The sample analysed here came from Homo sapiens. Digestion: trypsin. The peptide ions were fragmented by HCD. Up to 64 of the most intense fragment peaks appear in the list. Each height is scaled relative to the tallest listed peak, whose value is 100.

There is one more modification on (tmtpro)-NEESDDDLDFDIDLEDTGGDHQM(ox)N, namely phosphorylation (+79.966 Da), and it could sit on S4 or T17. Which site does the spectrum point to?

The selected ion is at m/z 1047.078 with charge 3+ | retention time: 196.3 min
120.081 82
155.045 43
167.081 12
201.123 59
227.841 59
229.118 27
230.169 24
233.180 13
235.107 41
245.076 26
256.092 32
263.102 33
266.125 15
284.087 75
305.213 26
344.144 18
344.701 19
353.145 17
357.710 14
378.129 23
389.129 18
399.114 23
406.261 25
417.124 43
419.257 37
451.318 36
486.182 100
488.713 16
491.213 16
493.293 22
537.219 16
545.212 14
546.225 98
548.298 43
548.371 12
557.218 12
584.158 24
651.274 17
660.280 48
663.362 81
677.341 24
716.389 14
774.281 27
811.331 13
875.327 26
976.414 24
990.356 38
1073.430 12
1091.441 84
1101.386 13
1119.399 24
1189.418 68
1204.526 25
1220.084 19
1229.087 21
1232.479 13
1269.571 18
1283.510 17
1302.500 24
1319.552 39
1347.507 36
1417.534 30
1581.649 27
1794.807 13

The ion evidence from y9 at 990.356, b7 at 1189.418 and y12 at 1347.507 matches a modified S4 and not a modification on T17. (tmtpro)-NEES(ph)DDDLDFDIDLEDTGGDHQM(ox)N, with S4 as the site.

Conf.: confident
Fragment matches: 545.21 = y4, 774.28 = y7, 875.33 = y8, 990.36 = y9, 1119.40 = y10, 1232.48 = y11, 1347.51 = y12, 419.26 = b1, 548.30 = b2, 677.34 = b3, 1189.42 = b7, 1302.50 = b8, 1417.53 = b9, 811.33 = y8-CH4SO, 1101.39 = y10-H2O, 1283.51 = y12-CH4SO, 976.41 = b6-H3PO4, 1091.44 = b7-H3PO4, 1204.53 = b8-H3PO4, 1319.55 = b9-H3PO4, 1581.65 = b11-H3PO4, 344.14 = internal-DDL, 378.13 = internal-DFD, 491.21 = internal-DLDF, 120.08 = immonium F, 305.21 = tag ion